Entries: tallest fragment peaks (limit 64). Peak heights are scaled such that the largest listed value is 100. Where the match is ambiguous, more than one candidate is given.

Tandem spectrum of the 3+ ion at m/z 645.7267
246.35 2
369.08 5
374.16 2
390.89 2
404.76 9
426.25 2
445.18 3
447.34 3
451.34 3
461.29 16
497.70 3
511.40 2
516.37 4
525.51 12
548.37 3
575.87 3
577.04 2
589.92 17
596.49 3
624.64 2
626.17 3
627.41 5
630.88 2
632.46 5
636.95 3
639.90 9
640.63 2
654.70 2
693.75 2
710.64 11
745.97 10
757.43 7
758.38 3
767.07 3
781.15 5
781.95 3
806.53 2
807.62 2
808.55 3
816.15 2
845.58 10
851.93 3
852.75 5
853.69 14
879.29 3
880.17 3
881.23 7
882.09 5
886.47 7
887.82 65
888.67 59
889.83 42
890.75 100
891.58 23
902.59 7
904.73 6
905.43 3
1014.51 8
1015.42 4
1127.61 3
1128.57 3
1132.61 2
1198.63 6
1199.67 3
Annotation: y3 +QAR 374.16 | y4 +A 445.18 | y5 +A 516.37 | y7 +LQ 757.43 | y8 +E 886.47 | y9 +Q 1014.51 | y10 +L 1127.61 | y11 +A 1198.63 | b2 +[TMTpro]-K[TMTpro]A 808.55 | b2^2+ 404.76 | b3^2+ +L 461.29 | b4^2+ +Q 525.51 | b5^2+ +E 589.92 | b7^2+ +LQ 710.64 | b8^2+ +A 745.97 | b10^2+ +AQ 845.58 | b11^2+ +A 881.23 | parent-H2O^3+ 639.90 | y7 M+1 758.38 | y9 M+1 1015.42 | y10 M+1 1128.57 | y11 M+1 1199.67
Potential peptides:
- [TMTpro]-K[TMTpro]ALQELQAAQAR, probability 99%
Monoisotopic mass: 1934.1558 Da | Precursor mass error: +1.3 ppm | Protein's organism: Homo sapiens

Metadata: Sample source (organism): Homo sapiens. The study used BioID proximity labelling to identify proteins near the receptor tyrosine kinase ALK in neuroblastoma cells. Cells expressing inducible ALK-BirA* fusions were stimulated with ALKAL ligands with or without the ALK inhibitor lorlatinib. Biotinylated proteins were pulled down and quantified by TMT multiplexing. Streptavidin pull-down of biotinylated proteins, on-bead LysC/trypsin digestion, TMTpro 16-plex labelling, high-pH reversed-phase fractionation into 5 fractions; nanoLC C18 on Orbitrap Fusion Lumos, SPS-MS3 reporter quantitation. Experimental condition: strain: neuroblastoma cell line expressing inducible ALK-BirA*; material: cells; extract: streptavidin pull-down of biotinylated proteins. Digested with trypsin. Acquisition: CID on Orbitrap Fusion Lumos. Fragment m/z values are accurate only to about 0.5.